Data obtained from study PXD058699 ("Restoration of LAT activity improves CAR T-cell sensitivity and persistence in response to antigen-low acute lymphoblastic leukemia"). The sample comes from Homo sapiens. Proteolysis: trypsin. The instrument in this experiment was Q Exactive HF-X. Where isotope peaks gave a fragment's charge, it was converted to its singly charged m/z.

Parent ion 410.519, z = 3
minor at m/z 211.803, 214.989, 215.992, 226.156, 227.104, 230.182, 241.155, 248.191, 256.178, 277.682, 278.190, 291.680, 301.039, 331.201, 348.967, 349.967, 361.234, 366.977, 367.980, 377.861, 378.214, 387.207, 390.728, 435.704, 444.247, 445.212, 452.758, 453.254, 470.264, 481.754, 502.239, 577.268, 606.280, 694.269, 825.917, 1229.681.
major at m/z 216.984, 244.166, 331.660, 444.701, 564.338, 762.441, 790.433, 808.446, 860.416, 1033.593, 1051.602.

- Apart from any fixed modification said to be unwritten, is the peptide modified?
  Yes, as follows: phosphorylation on S3 and phosphorylation on T5.

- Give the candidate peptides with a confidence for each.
  1) RVS[Phospho]RT[Phospho]PEPK | 99%

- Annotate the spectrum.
  244.166: y2, 470.264: y4, 256.178: b2, 226.156: y2-H2O, 241.155: b4-H3PO4²⁺, 331.660: b5-H3PO4²⁺, 444.701: b7-H3PO4²⁺, 377.861: parent-H3PO4³⁺

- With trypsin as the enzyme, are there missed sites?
  2, C-terminal to R1 and R4.

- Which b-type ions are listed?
  b2.